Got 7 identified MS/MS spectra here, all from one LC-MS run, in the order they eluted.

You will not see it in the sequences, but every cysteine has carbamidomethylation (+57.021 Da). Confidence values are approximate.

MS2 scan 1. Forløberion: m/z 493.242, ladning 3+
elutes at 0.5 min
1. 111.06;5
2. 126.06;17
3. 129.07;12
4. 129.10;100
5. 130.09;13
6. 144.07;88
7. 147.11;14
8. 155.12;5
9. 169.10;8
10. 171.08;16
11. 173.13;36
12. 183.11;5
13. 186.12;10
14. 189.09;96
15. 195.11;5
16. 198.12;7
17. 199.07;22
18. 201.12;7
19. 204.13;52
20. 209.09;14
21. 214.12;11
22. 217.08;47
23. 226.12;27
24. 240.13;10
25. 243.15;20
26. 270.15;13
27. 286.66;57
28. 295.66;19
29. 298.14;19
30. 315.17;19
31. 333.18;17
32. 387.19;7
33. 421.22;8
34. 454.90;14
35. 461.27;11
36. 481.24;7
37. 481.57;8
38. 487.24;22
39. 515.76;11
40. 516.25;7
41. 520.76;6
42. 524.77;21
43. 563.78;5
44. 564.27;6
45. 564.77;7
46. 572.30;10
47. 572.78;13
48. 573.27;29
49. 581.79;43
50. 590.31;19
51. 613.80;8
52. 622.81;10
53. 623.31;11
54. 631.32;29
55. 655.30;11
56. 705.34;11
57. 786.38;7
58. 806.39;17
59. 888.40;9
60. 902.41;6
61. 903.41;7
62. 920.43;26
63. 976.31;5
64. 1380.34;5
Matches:
#1 DTVNKNTDEKEGK - 0.99
Calculated mass: 1476.7056 Da | Observed mass: 1476.704 Da
Assignments:
y1-H2O 129.10
y1-NH3 130.09
y1 147.11
int(TV-CO) 173.13
int(TV-H2O) 183.11
y2-H2O 186.12
a2 189.09
b2-H2O 199.07
int(TV) 201.12
y2 204.13
int(VN) 214.12
b2 217.08
int(NK) 243.15
y5-H2O 2+ 286.66
y5 2+ 295.66
b3-H2O 298.14
y3-H2O 315.17
y3 333.18
b7 2+ 387.19
y11 3+ 421.22
y12 3+ 454.90
y4 461.27
prec-H2O 3+ 487.24
y9-H2O 2+ 515.76
y9-NH3 2+ 516.25
y9 2+ 524.77
b10-H2O 2+ 564.27
b10-H2O 2+ M+1 564.77
y5-H2O 572.30
y10-H2O 2+ 572.78
b10 2+ 573.27
y10 2+ 581.79
y5 590.31
y11-NH3 2+ 622.81
y11-NH3 2+ M+1 623.31
y11 2+ 631.32
b6-NH3 655.30
y6 705.34
y7 806.39
b8 888.40
y8-H2O 902.41
y8-NH3 903.41
y8 920.43

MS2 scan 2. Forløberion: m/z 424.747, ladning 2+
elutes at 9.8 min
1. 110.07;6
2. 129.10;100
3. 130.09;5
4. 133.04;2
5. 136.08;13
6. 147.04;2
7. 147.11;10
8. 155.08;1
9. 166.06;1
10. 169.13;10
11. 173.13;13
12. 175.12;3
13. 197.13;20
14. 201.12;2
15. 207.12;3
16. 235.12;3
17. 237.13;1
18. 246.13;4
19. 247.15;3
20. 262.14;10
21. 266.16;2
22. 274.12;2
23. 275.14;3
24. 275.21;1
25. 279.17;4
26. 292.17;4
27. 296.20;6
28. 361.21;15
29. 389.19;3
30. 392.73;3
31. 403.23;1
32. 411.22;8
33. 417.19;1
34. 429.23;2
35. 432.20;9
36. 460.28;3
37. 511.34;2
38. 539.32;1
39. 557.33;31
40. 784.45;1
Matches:
#1 YKPVVDK - 0.98
Calculated mass: 847.4804 Da | Observed mass: 847.479 Da
Assignments:
y1-H2O 129.10
y1-NH3 130.09
imm Y 136.08
y1 147.11
y2 262.14
b2-NH3 275.14
y5 2+ 279.17
b2 292.17
int(PVV) 296.20
y3 361.21
int(PVVD) 411.22
y4 460.28
y5-H2O 539.32
y5 557.33

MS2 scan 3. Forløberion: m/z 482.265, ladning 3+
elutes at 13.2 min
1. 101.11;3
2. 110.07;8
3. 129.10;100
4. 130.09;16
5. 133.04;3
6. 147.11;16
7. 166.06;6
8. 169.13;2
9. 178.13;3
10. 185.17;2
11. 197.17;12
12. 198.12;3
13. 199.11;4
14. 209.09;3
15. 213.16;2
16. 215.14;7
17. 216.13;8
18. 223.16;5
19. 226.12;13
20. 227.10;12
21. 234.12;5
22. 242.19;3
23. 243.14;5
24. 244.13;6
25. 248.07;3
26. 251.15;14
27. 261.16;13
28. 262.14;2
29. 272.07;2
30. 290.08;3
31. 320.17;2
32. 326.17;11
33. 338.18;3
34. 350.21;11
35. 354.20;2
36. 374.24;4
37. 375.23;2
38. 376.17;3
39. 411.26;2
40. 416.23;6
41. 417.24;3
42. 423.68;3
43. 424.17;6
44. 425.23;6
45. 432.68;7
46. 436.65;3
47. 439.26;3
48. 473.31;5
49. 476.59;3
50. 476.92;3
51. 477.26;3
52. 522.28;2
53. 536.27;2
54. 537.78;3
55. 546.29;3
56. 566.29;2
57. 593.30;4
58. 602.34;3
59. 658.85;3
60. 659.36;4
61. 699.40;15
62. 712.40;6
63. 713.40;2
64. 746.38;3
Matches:
#1 KIECSKPEVLNK - 0.99
Calculated mass: 1443.7756 Da | Observed mass: 1443.773 Da
Assignments:
a1 101.11
y1-H2O 129.10
y1-NH3 130.09
imm C(cam) 133.04
y1 147.11
b2 242.19
y2-NH3 244.13
y2 261.16
int(PEV) 326.17
y6 2+ 350.21
b3-NH3 354.20
y3 374.24
int(CSK) 376.17
int(PEVL) 439.26
y4 473.31
prec-NH3 3+ 476.59
prec-NH3 3+ M+1 476.92
prec-NH3 3+ M+2 477.26
b9 2+ 536.27
y9 2+ 537.78
y10-H2O 2+ 593.30
y5 602.34
y11 2+ 658.85
y6 699.40
b6 746.38

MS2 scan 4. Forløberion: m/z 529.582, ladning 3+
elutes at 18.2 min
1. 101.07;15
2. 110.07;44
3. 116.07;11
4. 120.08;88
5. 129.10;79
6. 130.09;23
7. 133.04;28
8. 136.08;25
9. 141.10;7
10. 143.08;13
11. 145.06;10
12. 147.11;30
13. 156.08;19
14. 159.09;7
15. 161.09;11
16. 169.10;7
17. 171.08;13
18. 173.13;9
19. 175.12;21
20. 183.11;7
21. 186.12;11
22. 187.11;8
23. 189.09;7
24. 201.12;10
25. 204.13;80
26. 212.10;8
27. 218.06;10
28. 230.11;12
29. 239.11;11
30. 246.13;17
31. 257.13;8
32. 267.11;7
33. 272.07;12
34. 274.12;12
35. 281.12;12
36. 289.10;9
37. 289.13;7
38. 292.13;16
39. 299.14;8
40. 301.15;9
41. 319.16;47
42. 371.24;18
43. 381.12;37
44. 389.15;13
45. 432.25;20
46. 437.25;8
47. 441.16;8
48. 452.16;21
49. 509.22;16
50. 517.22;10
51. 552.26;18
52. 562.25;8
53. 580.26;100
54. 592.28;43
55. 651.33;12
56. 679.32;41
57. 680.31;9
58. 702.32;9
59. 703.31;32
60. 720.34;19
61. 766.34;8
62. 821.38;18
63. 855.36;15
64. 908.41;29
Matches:
#1 KCGYAVSTQCIDGK - 0.99
Calculated mass: 1585.7229 Da | Observed mass: 1585.724 Da
Assignments:
imm Q 101.07
y1-H2O 129.10
y1-NH3 130.09
imm C(cam) 133.04
imm Y 136.08
y1 147.11
int(ST-CO) 161.09
int(ST-H2O) 171.08
y2-H2O 186.12
y2-NH3 187.11
int(ST) 189.09
y2 204.13
int(TQ-H2O) 212.10
int(CG) 218.06
int(TQ) 230.11
int(CI-CO) 246.13
int(CI) 274.12
int(QC) 289.10
b2 289.13
int(GYA) 292.13
y3-H2O 301.15
y3 319.16
int(CGY) 381.12
int(CID) 389.15
y4 432.25
int(CGYA) 452.16
b4 509.22
a5 552.26
b5-H2O 562.25
b5 580.26
y5 592.28
a6 651.33
b6 679.32
y6-H2O 702.32
y6-NH3 703.31
y6 720.34
y7 821.38
y8 908.41

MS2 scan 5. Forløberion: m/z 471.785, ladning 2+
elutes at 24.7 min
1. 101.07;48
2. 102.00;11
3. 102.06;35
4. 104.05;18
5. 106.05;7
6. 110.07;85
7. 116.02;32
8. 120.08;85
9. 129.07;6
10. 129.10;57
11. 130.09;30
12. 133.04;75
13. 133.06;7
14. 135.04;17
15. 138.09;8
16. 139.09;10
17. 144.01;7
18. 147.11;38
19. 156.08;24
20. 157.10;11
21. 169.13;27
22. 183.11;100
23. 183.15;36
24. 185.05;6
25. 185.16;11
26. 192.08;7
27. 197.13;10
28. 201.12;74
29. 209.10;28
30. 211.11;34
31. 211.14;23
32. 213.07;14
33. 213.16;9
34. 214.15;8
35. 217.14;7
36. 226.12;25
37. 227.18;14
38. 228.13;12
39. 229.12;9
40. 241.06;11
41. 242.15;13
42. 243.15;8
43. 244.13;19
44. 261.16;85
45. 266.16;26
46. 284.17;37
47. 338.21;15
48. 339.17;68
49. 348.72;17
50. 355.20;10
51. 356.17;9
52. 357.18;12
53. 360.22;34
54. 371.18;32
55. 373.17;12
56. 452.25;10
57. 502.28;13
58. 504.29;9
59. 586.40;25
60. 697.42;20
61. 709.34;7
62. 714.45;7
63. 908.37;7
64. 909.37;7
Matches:
#1 EVQLLVNK - 0.98
Calculated mass: 941.5546 Da | Observed mass: 941.555 Da
Assignments:
imm Q 101.07
a1 102.06
y1-H2O 129.10
y1-NH3 130.09
y1 147.11
a2 201.12
b2-H2O 211.11
b2 229.12
y2-H2O 243.15
y2-NH3 244.13
y2 261.16
b3-H2O 339.17
b3 357.18
y3 360.22
b4-H2O 452.25
y5 586.40
y6-NH3 697.42
y6 714.45

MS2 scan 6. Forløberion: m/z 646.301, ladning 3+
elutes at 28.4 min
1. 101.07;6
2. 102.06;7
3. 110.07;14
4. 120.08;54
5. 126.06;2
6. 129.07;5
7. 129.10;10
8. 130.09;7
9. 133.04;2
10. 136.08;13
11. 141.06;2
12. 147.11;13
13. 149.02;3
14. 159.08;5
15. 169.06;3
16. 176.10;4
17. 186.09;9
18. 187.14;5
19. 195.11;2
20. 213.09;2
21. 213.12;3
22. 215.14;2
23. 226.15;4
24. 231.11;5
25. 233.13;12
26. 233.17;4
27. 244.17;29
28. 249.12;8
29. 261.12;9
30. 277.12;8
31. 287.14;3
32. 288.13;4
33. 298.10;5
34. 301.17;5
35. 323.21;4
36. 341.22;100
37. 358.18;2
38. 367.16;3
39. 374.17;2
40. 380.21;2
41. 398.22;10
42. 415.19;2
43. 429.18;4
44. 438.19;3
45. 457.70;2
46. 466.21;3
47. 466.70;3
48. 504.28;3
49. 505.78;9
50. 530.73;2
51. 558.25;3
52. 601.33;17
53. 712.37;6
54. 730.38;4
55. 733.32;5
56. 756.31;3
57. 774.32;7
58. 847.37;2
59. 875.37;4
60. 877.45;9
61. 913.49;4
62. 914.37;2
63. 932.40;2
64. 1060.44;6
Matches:
#1 FLHCSETGQFEPYPPK - 0.99
Calculated mass: 1935.8825 Da | Observed mass: 1935.881 Da
Assignments:
imm Q 101.07
imm E 102.06
imm H 110.07
imm F 120.08
y1-H2O 129.10
y1-NH3 130.09
imm C(cam) 133.04
imm Y 136.08
int(TG-H2O) 141.06
y1 147.11
int(TG) 159.08
int(GQ) 186.09
int(PP) 195.11
y2-H2O 226.15
int(PY-CO) 233.13
a2 233.17
y2 244.17
int(FE-CO) 249.12
int(PY) 261.12
int(FE) 277.12
int(TGQ) 287.14
int(HC) 298.10
y5 2+ 301.17
y3-H2O 323.21
y3 341.22
int(PYP) 358.18
int(FEP) 374.17
b3-H2O 380.21
b3 398.22
b7-H2O 2+ 429.18
b7 2+ 438.19
b8-H2O 2+ 457.70
b8 2+ 466.70
y4 504.28
b9 2+ 530.73
b4 558.25
y5 601.33
y6-H2O 712.37
y6 730.38
b6-H2O 756.31
b6 774.32
b14 2+ 847.37
b7 875.37
y7 877.45
b8 932.40
b9 1060.44

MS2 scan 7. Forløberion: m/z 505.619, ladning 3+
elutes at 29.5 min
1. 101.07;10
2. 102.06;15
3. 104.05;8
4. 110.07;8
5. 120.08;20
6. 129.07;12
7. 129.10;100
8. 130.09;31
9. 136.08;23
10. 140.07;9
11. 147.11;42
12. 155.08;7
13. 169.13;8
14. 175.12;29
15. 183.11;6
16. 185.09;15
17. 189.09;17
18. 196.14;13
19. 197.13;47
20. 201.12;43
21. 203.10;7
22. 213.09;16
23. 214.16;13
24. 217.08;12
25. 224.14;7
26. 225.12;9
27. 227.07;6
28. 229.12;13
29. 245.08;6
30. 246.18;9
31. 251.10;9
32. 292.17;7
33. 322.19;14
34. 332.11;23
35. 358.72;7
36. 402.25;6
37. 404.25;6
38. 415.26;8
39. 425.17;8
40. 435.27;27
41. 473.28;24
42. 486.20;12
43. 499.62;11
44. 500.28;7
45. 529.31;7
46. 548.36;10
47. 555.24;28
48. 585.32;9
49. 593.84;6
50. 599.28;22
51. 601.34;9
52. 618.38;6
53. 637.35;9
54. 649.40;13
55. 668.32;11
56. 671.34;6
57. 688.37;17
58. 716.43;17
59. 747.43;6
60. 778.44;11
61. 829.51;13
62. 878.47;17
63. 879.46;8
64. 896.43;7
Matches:
#1 QLSEDILDKQVVK - 0.99
Calculated mass: 1513.8352 Da | Observed mass: 1513.835 Da
Assignments:
a1 101.07
imm E 102.06
y1-H2O 129.10
y1-NH3 130.09
y1 147.11
a2 214.16
b2-H2O 224.14
b2-NH3 225.12
y2 246.18
int(SED) 332.11
y6 2+ 358.72
y7 2+ 415.26
prec-H2O 3+ 499.62
y9 2+ 529.31
b5-H2O 555.24
y10-NH3 2+ 585.32
y10 2+ 593.84
y11 2+ 637.35
b6-H2O 668.32
y6 716.43
y7 829.51
b8-H2O 896.43
Likely also present: ETETIIFR/2 at m/z 504.77, with y1 175.12, y2 322.19, y3 435.27, y4 548.36, y5 649.40, y6 778.44

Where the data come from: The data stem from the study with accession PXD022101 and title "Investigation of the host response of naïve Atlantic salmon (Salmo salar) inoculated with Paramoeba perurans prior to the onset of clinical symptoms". Organism(s): Salmo salar. Experimental condition: material: blood serum. Proteolysis: trypsin. Fragment spectra were generated by HCD and measured on Q Exactive.